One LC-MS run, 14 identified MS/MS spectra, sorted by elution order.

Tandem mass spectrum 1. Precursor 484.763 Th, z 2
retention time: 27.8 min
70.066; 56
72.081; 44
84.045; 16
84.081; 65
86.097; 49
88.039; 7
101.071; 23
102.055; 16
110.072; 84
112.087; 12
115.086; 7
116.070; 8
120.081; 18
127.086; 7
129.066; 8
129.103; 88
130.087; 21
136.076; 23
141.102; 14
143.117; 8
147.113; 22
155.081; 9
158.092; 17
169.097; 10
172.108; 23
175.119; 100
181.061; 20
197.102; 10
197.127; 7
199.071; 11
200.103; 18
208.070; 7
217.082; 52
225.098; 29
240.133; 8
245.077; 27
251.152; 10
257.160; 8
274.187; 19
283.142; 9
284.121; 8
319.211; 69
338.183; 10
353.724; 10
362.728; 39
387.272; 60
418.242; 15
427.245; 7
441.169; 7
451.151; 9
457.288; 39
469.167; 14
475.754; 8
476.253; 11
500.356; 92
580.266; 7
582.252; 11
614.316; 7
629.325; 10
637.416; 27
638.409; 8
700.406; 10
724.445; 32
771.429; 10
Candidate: DESHLLVR - 99%
Backbone bonds with an ion: 7 of 7 | Protein: Homoserine kinase (thrB, A0ABY6IBM9)
Peak annotations: 175.119 (y1), 500.356 (y4), 110.072 (immonium H), 319.211 (y5²⁺), 387.272 (y3), 217.082 (a2), 86.097 (immonium L/I), 72.081 (immonium V), 362.728 (y6²⁺), 724.445 (y6), 225.098 (internal-SH), 637.416 (y5), 245.077 (b2), 274.187 (y2), 158.092 (y1-NH3), 102.055 (immonium E), 84.045 (immonium E-H2O), 418.242 (y7-H2O²⁺), 469.167 (b4), 112.087 (immonium R-NH3), 582.252 (b5), 476.253 (p-NH3²⁺), 197.102 (internal-SH-CO), 338.183 (internal-SHL), 251.152 (internal-HL), 353.724 (y6-H2O²⁺), 475.754 (p-H2O²⁺), 257.160 (y2-NH3), 427.245 (y7²⁺), 88.039 (a1)

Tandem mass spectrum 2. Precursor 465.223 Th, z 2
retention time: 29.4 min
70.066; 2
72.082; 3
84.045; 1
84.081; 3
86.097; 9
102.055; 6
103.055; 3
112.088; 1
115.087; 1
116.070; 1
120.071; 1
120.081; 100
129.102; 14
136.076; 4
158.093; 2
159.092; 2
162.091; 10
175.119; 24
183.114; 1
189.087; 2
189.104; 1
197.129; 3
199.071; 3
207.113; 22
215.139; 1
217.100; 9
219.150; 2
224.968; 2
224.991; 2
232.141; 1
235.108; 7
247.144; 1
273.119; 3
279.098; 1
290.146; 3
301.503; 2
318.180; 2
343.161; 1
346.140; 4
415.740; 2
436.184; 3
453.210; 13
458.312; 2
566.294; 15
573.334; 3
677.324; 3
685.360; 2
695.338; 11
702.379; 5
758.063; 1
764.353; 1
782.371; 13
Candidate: FSEIYDR - 99%
Backbone bonds with an ion: 6 of 6 | Protein: Proteasome subunit alpha (prcA, A0ABY6I2K3)
Peak annotations: 120.081 (immonium F), 175.119 (y1), 207.113 (a2), 566.294 (y4), 453.210 (y3), 782.371 (y6), 695.338 (y5), 86.097 (immonium L/I), 217.100 (b2-H2O), 235.108 (b2), 102.055 (immonium E), 136.076 (immonium Y), 346.140 (b3-H2O), 677.324 (y5-H2O), 273.119 (y2-NH3), 290.146 (y2), 436.184 (y3-NH3), 158.093 (y1-NH3), 112.088 (immonium R-NH3), 764.353 (y6-H2O), 279.098 (internal-YD), 84.045 (immonium E-H2O)

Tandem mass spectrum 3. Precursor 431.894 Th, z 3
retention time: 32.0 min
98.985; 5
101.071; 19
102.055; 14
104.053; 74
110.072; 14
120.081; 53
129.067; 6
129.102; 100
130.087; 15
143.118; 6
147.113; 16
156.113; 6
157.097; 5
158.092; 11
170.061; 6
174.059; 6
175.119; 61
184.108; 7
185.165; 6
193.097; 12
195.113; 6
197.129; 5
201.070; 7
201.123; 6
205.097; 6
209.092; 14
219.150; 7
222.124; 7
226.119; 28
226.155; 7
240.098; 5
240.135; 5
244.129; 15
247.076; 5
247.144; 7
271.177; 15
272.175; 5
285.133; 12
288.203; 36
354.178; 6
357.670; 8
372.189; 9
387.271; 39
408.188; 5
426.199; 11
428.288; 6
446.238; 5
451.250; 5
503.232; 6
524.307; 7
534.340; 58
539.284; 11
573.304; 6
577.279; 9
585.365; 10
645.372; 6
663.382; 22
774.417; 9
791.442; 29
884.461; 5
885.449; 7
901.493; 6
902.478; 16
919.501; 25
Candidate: MDKQQEFVLR - 99%
Backbone bonds with an ion: 8 of 9 | Protein: Glutamine synthetase family protein (OGH68_09860, A0ABY6I7N5)
Peak annotations: 104.053 (immonium M), 175.119 (y1), 534.340 (y4), 120.081 (immonium F), 387.271 (y3), 288.203 (y2), 791.442 (y6), 919.501 (y7), 663.382 (y5), 101.071 (immonium Q), 902.478 (y7-NH3), 244.129 (internal-DK), 271.177 (y2-NH3), 102.055 (immonium E), 158.092 (y1-NH3), 774.417 (y6-NH3), 372.189 (internal-DKQ), 219.150 (internal-FV-CO), 524.307 (y8²⁺), 247.144 (internal-FV), 901.493 (y7-H2O), 503.232 (b4), 573.304 (y9-NH3²⁺), 645.372 (y5-H2O), 451.250 (y7-H2O²⁺), 247.076 (b2)

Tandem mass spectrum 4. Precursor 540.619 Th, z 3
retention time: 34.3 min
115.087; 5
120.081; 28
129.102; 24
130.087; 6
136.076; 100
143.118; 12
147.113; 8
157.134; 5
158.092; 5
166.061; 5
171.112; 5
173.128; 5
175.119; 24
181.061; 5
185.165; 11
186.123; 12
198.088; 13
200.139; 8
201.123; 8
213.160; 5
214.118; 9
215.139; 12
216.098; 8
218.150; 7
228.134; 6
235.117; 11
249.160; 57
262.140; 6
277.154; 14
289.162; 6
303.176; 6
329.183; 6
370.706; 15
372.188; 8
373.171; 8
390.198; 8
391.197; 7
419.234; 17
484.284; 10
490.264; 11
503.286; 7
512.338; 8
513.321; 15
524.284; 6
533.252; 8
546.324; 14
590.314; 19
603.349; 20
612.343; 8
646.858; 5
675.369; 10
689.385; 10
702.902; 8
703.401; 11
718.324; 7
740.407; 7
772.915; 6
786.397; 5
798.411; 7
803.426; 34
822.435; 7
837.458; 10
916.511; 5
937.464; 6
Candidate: AKAAQAAADFETNLAK - 99%
Backbone bonds with an ion: 8 of 15 | Protein: Cellulose-binding protein (OGH68_25175, A0ABY6IFF8)
Peak annotations: 120.081 (immonium F), 129.102 (y1-H2O), 546.324 (y5), 675.369 (y6), 147.113 (y1), 201.123 (y2-NH3), 200.139 (b2), 612.343 (b7), 391.197 (b9-NH3²⁺), 798.411 (b9), 218.150 (y2), 822.435 (y7), 130.087 (y1-NH3), 329.183 (y6-H2O²⁺), 937.464 (y8), 524.284 (b6-NH3)

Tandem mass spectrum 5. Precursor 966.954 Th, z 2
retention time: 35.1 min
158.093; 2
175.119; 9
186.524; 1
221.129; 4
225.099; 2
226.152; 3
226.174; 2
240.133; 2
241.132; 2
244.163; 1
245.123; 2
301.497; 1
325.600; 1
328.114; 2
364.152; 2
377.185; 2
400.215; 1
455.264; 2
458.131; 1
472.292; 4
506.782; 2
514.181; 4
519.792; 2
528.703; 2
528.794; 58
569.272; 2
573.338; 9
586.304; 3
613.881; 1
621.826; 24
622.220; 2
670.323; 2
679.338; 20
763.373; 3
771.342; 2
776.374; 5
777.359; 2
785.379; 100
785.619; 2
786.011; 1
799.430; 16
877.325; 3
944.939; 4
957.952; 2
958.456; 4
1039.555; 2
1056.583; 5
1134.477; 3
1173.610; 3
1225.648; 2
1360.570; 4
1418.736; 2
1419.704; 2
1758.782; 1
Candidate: TFDPDDADTRPETPLSR - 99%
Backbone bonds with an ion: 9 of 16
Peak annotations: 785.379 (y14²⁺), 528.794 (y9²⁺), 621.826 (y11²⁺), 679.338 (y12²⁺), 799.430 (y7), 573.338 (y5), 175.119 (y1), 776.374 (y14-H2O²⁺), 1056.583 (y9), 221.129 (a2), 958.456 (p-H2O²⁺ iso1), 1360.570 (b12), 514.181 (internal-PDDAD), 472.292 (y4), 877.325 (b8), 1134.477 (b10), 586.304 (y10²⁺), 158.093 (y1-NH3), 957.952 (p-H2O²⁺), 455.264 (y4-NH3), 328.114 (internal-DPD), 1039.555 (y9-NH3), 519.792 (y9-H2O²⁺), 364.152 (b3), 245.123 (y2-NH3), 1758.782 (b16)

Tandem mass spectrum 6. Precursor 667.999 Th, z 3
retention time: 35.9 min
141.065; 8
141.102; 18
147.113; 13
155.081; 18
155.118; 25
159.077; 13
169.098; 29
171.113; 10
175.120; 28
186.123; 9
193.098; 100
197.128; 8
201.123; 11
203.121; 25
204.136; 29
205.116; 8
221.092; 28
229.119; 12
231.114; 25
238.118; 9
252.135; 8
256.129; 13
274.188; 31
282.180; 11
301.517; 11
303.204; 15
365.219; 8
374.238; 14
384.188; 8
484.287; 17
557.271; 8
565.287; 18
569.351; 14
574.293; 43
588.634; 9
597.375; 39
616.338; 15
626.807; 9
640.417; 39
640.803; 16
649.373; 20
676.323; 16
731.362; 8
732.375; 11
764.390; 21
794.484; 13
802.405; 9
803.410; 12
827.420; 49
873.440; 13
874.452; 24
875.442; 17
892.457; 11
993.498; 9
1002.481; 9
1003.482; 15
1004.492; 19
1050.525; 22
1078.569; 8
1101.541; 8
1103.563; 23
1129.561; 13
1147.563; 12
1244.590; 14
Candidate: GYQPALQDEADRFHAVGK - 90%
Backbone bonds with an ion: 8 of 17
Peak annotations: 193.098 (a2), 827.420 (y15²⁺), 204.136 (y2), 221.092 (b2), 565.287 (y10²⁺), 303.204 (y3), 1244.590 (y11), 374.238 (y4), 147.113 (y1), 1129.561 (y10), 282.180 (internal-PAL), 186.123 (y2-H2O)

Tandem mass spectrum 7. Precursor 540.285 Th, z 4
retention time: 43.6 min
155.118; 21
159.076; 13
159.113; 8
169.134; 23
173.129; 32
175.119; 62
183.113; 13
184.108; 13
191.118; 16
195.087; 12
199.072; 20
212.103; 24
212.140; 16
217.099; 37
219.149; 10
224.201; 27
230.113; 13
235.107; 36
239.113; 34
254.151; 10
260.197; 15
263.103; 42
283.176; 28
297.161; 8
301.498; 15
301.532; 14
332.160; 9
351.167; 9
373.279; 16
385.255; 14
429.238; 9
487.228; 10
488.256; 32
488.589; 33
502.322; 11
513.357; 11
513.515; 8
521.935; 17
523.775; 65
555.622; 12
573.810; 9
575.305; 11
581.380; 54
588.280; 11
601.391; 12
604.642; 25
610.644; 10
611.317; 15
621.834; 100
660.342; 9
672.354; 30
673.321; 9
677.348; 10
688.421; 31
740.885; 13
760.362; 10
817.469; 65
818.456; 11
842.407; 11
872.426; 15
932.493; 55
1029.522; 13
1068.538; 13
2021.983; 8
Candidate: AGTVFTTHTPVPAGIDRFDR - 90%
Backbone bonds with an ion: 9 of 19 | Protein: glycogen phosphorylase (glgP, A0ABY6IBX1)
Peak annotations: 621.834 (y11²⁺), 523.775 (y9²⁺), 175.119 (y1), 672.354 (y12²⁺), 212.103 (b3-H2O), 740.885 (y13²⁺), 230.113 (b3), 1029.522 (y9-NH3), 575.305 (y4-H2O), 610.644 (y16³⁺), 487.228 (internal-FTTH), 677.348 (y18³⁺), 660.342 (b7-H2O), 297.161 (y4²⁺)

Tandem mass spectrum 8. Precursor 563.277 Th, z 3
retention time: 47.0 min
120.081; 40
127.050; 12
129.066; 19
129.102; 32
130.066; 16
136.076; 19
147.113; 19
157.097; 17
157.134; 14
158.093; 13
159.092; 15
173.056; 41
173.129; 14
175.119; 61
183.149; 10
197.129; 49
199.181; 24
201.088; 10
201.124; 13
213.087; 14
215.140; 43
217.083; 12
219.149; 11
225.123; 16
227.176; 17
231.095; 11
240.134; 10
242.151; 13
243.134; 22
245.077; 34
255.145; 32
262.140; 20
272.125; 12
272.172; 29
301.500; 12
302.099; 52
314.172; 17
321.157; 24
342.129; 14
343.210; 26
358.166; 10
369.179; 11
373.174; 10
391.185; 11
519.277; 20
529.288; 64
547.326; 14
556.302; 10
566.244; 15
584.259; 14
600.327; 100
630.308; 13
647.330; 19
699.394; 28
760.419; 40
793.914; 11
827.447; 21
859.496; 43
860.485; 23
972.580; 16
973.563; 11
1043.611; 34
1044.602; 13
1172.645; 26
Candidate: EIETEMQQVAWAPR - 99%
Backbone bonds with an ion: 8 of 13 | Protein: GTPase Der (der, A0ABY6I2Y6)
Peak annotations: 600.327 (y5), 529.288 (y4), 175.119 (y1), 215.140 (a2), 255.145 (y2-NH3), 272.172 (y2), 699.394 (y6), 343.210 (y3), 243.134 (b2), 827.447 (y7), 225.123 (b2-H2O), 159.092 (immonium W), 584.259 (b5-H2O), 158.093 (y1-NH3)
Likely interfering peptide: VGDEIEALVLQKEDK (3+, m/z 562.64): 147.113 (y1), 157.097 (b2), 262.140 (y2), 272.125 (b3), 391.185 (y3), 519.277 (y4), 760.419 (y6), 972.580 (y8), 1043.611 (y9)

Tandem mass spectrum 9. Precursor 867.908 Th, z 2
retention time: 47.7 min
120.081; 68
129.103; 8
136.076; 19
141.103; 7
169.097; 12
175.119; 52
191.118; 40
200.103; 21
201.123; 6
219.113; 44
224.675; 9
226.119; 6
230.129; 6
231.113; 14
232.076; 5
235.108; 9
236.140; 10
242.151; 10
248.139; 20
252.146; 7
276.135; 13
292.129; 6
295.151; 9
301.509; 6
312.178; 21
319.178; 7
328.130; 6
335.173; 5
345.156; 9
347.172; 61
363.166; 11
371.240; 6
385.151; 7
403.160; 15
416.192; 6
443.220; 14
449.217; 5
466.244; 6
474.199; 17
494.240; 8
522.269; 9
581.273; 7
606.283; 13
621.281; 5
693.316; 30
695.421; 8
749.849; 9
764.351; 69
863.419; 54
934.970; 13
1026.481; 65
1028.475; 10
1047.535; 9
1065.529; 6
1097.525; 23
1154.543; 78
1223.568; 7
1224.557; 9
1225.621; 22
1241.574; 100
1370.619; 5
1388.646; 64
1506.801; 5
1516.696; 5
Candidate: FAQFSGAYVASYMHR - 99%
Backbone bonds with an ion: 13 of 14
Peak annotations: 1241.574 (y11), 1154.543 (y10), 764.351 (y6), 120.081 (immonium F), 1026.481 (y8), 1388.646 (y12), 347.172 (b3), 863.419 (y7), 175.119 (y1), 219.113 (b2), 191.118 (a2), 693.316 (y5), 1097.525 (y9), 200.103 (internal-AQ), 312.178 (y2), 248.139 (internal-QF-CO), 136.076 (immonium Y), 443.220 (y3), 276.135 (internal-QF), 606.283 (y4), 363.166 (internal-QFS), 235.108 (internal-FS), 345.156 (internal-QFS-H2O), 1224.557 (y11-NH3), 295.151 (y2-NH3), 749.849 (y13-H2O²⁺), 494.240 (b4), 319.178 (a3), 1223.568 (y11-H2O), 581.273 (b5), 292.129 (internal-FSG), 466.244 (a4), 1516.696 (y13), 1370.619 (y12-H2O)

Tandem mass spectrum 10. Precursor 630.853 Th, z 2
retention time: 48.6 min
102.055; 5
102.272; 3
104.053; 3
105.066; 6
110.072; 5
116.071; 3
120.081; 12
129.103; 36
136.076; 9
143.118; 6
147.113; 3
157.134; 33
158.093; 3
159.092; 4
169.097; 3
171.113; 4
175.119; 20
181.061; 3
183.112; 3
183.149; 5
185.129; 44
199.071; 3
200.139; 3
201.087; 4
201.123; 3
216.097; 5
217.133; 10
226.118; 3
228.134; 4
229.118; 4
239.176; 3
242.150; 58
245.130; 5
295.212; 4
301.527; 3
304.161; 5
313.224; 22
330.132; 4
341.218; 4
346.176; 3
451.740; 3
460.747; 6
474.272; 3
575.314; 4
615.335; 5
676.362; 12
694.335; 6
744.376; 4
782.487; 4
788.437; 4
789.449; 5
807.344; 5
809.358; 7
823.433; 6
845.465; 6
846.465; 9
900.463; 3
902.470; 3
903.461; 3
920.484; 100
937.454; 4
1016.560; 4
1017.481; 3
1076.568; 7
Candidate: ALGVPFTTVAER - 99%
Backbone bonds with an ion: 9 of 11
Peak annotations: 920.484 (y8), 242.150 (b3), 185.129 (b2), 157.134 (a2), 313.224 (a4), 175.119 (y1), 676.362 (y6), 120.081 (immonium F), 217.133 (internal-PF-CO), 1076.568 (y10), 823.433 (y7), 143.118 (internal-LG-CO), 460.747 (y8²⁺), 245.130 (internal-PF), 304.161 (y2), 102.055 (immonium E), 575.314 (y5), 341.218 (b4), 201.087 (internal-AE), 171.113 (internal-LG), 903.461 (y8-NH3), 158.093 (y1-NH3), 451.740 (y8-H2O²⁺), 346.176 (internal-PFT), 201.123 (internal-TV), 902.470 (y8-H2O), 183.112 (internal-TV-H2O), 474.272 (y4)

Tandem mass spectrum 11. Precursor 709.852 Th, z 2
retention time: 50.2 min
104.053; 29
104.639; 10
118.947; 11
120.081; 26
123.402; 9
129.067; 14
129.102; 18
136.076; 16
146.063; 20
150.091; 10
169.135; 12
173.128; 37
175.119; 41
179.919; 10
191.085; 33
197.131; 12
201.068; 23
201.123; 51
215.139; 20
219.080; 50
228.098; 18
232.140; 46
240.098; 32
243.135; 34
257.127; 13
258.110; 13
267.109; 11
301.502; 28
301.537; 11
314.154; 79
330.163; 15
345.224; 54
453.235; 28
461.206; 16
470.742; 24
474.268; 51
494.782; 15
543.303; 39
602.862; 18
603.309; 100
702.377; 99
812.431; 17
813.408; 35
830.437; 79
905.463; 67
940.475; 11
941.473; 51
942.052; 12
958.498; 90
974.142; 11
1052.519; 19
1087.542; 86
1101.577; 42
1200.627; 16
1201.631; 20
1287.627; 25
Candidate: MSLEQQVEELGR - 99%
Backbone bonds with an ion: 10 of 11
Peak annotations: 603.309 (y5), 702.377 (y6), 958.498 (y8), 1087.542 (y9), 314.154 (b3-H2O), 830.437 (y7), 345.224 (y3), 201.123 (internal-SL), 474.268 (y4), 941.473 (y8-NH3), 219.080 (b2), 232.140 (y2), 175.119 (y1), 173.128 (internal-SL-CO), 813.408 (y7-NH3), 243.135 (internal-LE), 191.085 (a2), 240.098 (internal-EQ-H2O), 104.053 (immonium M), 470.742 (y8-H2O²⁺), 201.068 (b2-H2O), 215.139 (internal-LE-CO), 1201.631 (y10 iso1), 812.431 (y7-H2O), 461.206 (b4), 1200.627 (y10), 330.163 (internal-SLE), 257.127 (internal-QQ), 258.110 (internal-EQ)

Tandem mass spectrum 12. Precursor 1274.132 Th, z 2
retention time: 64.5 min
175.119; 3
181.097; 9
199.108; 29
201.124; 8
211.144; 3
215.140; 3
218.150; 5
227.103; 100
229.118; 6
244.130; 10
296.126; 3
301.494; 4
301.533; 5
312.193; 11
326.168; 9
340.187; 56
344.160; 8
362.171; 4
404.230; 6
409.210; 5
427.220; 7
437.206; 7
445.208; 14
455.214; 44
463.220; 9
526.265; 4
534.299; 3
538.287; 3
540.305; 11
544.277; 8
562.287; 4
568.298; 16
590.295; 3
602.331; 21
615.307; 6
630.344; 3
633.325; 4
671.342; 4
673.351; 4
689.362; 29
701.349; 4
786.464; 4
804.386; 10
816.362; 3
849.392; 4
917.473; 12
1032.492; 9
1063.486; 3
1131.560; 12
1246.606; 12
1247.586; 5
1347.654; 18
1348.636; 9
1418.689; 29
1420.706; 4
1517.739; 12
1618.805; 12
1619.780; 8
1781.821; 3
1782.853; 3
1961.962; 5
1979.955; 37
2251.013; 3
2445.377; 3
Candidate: DLPELPTYTVATDVDIDSPTWAK - 99%
Backbone bonds with an ion: 17 of 22
Peak annotations: 227.103 (internal-PE), 340.187 (internal-LPE), 455.214 (b4), 1979.955 (y18), 1418.689 (y13), 689.362 (y6), 199.108 (internal-PT), 602.331 (y5), 1347.654 (y12), 568.298 (b5), 917.473 (y8), 1131.560 (y10), 1517.739 (y14), 1246.606 (y11), 1618.805 (y15), 540.305 (a5), 312.193 (internal-LPT), 804.386 (y7), 326.168 (b3), 181.097 (internal-PT-H2O), 1032.492 (y9), 463.220 (internal-PTYT), 344.160 (internal-PTY-H2O), 201.124 (a2), 427.220 (a4), 437.206 (b4-H2O), 229.118 (b2), 404.230 (y3), 218.150 (y2), 1961.962 (y18-H2O), 562.287 (internal-PTYTV), 701.349 (internal-PELPTY), 362.171 (internal-PTY), 633.325 (internal-PTYTVA), 671.342 (y6-H2O), 211.144 (internal-LP), 538.287 (internal-PELPT)

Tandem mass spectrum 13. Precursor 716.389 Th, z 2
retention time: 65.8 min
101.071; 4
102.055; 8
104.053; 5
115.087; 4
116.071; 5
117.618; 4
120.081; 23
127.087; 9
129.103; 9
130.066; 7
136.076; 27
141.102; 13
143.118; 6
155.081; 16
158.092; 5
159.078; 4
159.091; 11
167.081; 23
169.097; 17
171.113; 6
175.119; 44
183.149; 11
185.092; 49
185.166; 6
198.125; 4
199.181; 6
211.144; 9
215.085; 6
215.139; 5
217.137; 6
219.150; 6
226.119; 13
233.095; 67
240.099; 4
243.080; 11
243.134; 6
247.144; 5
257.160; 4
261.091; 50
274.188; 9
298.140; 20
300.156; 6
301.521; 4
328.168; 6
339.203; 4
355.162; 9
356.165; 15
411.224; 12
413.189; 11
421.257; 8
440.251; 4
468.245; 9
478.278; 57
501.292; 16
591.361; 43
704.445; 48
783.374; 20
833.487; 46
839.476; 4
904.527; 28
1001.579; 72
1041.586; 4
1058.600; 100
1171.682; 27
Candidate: EMLGPAELIGFVR - 99%
Backbone bonds with an ion: 11 of 12 | Protein: FAD binding domain-containing protein (OGH68_13410, A0ABY6I9E3)
Peak annotations: 1058.600 (y10), 1001.579 (y9), 233.095 (a2), 478.278 (y4), 261.091 (b2), 704.445 (y6), 833.487 (y7), 175.119 (y1), 591.361 (y5), 904.527 (y8), 1171.682 (y11), 120.081 (immonium F), 298.140 (internal-PAE), 169.097 (internal-PA), 155.081 (internal-GP), 501.292 (y9²⁺), 356.165 (b3-H2O), 141.102 (internal-PA-CO), 226.119 (internal-GPA), 411.224 (internal-PAEL), 413.189 (b4-H2O), 243.080 (b2-H2O), 127.087 (internal-GP-CO), 355.162 (internal-GPAE), 274.188 (y2), 102.055 (a1), 421.257 (y3), 171.113 (internal-LG), 243.134 (internal-EL), 219.150 (internal-FV-CO), 143.118 (internal-LG-CO), 247.144 (internal-FV), 215.139 (internal-EL-CO), 104.053 (immonium M), 158.092 (y1-NH3), 257.160 (y2-NH3), 339.203 (internal-LGPA)

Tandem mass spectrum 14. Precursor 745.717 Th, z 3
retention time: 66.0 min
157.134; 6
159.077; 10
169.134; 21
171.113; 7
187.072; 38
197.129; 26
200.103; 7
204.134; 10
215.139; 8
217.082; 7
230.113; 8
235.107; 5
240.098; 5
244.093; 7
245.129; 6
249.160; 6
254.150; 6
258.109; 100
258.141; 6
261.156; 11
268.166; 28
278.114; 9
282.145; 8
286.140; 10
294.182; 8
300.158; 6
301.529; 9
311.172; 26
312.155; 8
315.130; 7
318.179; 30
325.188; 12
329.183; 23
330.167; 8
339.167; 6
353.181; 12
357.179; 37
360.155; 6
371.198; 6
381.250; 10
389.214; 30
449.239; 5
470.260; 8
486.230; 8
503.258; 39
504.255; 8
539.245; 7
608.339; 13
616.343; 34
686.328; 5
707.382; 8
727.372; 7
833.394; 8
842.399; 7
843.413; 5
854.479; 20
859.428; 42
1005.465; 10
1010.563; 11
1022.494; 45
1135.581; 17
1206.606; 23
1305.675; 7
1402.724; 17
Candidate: ADAVITDFPVALYNELNAGGGK - 99%
Backbone bonds with an ion: 17 of 21 | Protein: ABC transporter substrate-binding protein (OGH68_24620, A0ABY6IDS4)
Peak annotations: 258.109 (b3), 1022.494 (y10), 859.428 (y9), 503.258 (y6), 187.072 (b2), 357.179 (b4), 616.343 (y7), 318.179 (y4), 389.214 (y5), 268.166 (internal-PVA), 197.129 (internal-PV), 1206.606 (y12), 329.183 (a4), 169.134 (internal-PV-CO), 1402.724 (y14), 1135.581 (y11), 261.156 (y3), 159.077 (a2), 381.250 (internal-PVAL), 204.134 (y2), 1005.465 (y10-NH3), 286.140 (internal-DAV), 278.114 (internal-YN), 330.167 (internal-ITD), 470.260 (b5), 312.155 (internal-ITD-H2O), 833.394 (b8), 215.139 (internal-IT), 230.113 (a3), 486.230 (y6-NH3), 727.372 (y8-H2O), 842.399 (y9-NH3), 1305.675 (y13), 244.093 (internal-NE), 171.113 (internal-AV), 217.082 (internal-TD), 339.167 (b4-H2O), 360.155 (internal-DFP), 300.158 (y7-NH3²⁺), 245.129 (internal-FP), 240.098 (b3-H2O), 686.328 (b7)

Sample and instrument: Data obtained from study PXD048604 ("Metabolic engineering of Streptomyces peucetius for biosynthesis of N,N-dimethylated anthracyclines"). Species of origin: Streptomyces peucetius subsp. caesius. Proteins were digested with trypsin. The fragmentation method was HCD, and the measurements were made on Q Exactive HF.